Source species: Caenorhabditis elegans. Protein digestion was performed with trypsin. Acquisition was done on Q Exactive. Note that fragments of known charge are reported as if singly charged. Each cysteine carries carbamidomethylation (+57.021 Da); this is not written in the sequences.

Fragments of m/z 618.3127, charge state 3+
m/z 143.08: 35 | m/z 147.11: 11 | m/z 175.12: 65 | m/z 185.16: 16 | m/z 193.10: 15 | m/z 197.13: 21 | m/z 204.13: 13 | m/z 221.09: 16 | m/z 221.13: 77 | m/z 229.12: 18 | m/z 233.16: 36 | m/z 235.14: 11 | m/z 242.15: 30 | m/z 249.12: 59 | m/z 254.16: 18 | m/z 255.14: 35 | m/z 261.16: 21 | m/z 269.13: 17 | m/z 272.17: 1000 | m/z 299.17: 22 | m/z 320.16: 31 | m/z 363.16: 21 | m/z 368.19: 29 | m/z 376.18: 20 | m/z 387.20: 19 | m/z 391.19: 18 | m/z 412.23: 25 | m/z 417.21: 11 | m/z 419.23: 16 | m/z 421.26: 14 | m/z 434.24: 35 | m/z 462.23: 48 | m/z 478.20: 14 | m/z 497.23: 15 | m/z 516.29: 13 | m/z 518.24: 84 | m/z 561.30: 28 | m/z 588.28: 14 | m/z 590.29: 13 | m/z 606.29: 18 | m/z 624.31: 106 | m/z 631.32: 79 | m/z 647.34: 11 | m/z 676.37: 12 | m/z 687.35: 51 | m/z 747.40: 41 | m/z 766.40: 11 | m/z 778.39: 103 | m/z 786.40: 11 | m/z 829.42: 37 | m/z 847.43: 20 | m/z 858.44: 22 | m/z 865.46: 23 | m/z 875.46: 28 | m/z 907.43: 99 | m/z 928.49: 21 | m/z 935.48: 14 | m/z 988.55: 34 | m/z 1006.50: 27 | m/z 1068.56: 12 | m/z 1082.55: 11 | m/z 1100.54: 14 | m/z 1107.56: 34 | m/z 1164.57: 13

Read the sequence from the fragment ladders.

For the precursor at m/z 618.3127 in charge state 3+, the neutral mass is 1851.916 Da.

Start at 19.018 (water plus a proton) and follow the y series from the C-terminus:
y1 175.12: +156.10 = R
y2 272.17: +97.05 = P
y3 387.20: +115.03 = D
y4 518.24: +131.04 = M
y5 631.32: +113.08 = L/I
y6 778.39: +147.07 = F
y7 907.43: +129.04 = E
y8 1006.50: +99.07 = V
y9 1107.56: +101.06 = T
y10 1164.57: +57.01 = G
Interval from the last y ion to the full peptide (MH+): 688.35 = a gap of unknown composition

We read the b series from the N-terminus, starting from a proton (1.007):
b2 143.08: +142.07 = maybe A + A
b3 242.15: +99.07 = V
b4 299.17: +57.02 = G
b5 462.23: +163.06 = Y
b6 561.30: +99.07 = V
b 847.43: +286.13 = a gap of unknown composition

Across the two ladders, b 561.30 to the complement of y 1164.57: 128.06 = a mass that would fit Q, or A + G

Partial sequence: (142.07 Da)VGYV(128.06 Da)GTVEFLMDPR. Each L may be isoleucine.

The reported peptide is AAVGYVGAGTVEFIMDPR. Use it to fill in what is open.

142.07 = AA (calculated 142.074)
128.06 = GA (calculated 128.059)
Its calculated mass is 1851.919 Da, and the precursor gives 1851.916.

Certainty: 99%
Matched peaks: y1 = 175.12, y2 = 272.17, y3 = 387.20, y4 = 518.24, y5 = 631.32, y6 = 778.39, y7 = 907.43, y8 = 1006.50, y9 = 1107.56, y10 = 1164.57, b2 = 143.08, b3 = 242.15, b4 = 299.17, b5 = 462.23, b6 = 561.30, b10 = 847.43, y2-18 = 254.16, y2-17 = 255.14, y13-18^2+ = 687.35, b10-18 = 829.42, b11-18 = 928.49, a5 = 434.24, internal GY-28 = 193.10, internal GY = 221.09, internal VE = 229.12, internal FI-28 = 233.16, internal FI = 261.16, internal VGY = 320.16, internal VGYV = 419.23